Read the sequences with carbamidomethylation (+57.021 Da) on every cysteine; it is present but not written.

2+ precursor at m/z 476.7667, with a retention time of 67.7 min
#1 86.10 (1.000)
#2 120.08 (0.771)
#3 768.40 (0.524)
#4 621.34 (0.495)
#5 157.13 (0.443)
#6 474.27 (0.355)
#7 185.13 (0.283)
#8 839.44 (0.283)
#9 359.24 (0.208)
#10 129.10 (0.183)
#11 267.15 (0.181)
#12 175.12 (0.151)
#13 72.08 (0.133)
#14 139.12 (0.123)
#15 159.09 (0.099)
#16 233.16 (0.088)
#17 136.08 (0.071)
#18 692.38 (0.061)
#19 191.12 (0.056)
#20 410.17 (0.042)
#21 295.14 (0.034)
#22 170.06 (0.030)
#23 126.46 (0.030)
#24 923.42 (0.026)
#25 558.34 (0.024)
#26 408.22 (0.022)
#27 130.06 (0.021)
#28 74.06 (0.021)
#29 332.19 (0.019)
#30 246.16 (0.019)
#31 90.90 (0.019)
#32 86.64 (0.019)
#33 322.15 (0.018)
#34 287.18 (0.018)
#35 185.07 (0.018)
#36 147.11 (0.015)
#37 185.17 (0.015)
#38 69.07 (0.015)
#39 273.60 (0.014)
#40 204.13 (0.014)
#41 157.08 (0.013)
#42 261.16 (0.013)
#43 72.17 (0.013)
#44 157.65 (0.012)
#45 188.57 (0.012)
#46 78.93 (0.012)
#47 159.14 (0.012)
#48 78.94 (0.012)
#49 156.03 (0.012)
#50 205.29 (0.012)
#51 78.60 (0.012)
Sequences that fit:
1. LAFFDLAR 0.99
Modifications: none | Molecular formula: C46H69N11O11 | Calculated monoisotopic mass: 951.5178 Da | Mass error: +1.1 ppm | Bonds covered: 7 of 7 | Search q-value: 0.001 | Source protein: Protein N-terminal and lysine N-methyltransferase EFM7 (EFM7, A0A8S8ZCM8) | Protein's organism: Sordaria macrospora | Neutral mass: 951.519 Da | Termini: one end was not made by the enzyme | Stretches of unproven order: none
Interpreted peaks: 86.10 = imm L/I, 120.08 = imm F, 157.13 = a2, 175.12 = y1, 185.13 = b2, 246.16 = y2, 267.15 = internal FF-CO, 295.14 = internal FF, 332.19 = b3, 359.24 = y3, 410.17 = internal FFD, 474.27 = y4, 621.34 = y5, 768.40 = y6, 839.44 = y7

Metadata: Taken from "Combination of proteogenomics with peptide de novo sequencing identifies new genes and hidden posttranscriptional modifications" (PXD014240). Material from Sordaria macrospora was analysed. Recorded for this sample: strain: R19027 (wild type); genotype: wild type; genome: PRJNA391581; material: mycelium; time: 7 days; medium: BMM liquid medium; method: trypsin digestion, pH 8. Digestion of the proteins employed trypsin.